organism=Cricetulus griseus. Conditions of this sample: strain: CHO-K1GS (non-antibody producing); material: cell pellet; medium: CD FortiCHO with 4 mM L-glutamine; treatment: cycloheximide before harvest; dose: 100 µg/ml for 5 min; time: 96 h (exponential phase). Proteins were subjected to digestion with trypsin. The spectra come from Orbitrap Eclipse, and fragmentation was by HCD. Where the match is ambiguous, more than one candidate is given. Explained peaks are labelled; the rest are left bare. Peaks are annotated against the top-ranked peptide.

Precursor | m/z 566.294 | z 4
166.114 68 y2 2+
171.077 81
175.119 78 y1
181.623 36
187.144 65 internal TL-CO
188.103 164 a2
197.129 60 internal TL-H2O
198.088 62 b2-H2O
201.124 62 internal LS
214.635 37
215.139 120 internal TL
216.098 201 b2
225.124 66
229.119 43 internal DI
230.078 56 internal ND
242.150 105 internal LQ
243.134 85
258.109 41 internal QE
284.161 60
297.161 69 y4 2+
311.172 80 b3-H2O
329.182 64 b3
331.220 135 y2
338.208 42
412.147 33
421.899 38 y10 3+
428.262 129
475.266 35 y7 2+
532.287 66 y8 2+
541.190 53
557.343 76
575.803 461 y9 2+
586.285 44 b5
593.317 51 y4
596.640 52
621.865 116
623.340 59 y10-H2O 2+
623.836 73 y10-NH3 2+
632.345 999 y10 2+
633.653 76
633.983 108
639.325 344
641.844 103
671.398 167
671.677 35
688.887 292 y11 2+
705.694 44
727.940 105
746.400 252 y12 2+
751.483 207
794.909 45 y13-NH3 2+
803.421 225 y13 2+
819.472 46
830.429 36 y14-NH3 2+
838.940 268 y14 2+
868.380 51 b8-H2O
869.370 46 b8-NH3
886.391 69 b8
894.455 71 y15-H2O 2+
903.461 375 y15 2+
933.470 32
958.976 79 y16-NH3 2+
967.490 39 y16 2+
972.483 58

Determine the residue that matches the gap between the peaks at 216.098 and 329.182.
A residue mass of 113.084, that of leucine or isoleucine (L/I), matches the observed gap of 113.084.

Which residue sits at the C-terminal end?
Residue: arginine (R).

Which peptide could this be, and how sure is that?
NTLQEANDILSNLKDFDRR
Estimated probability: 99%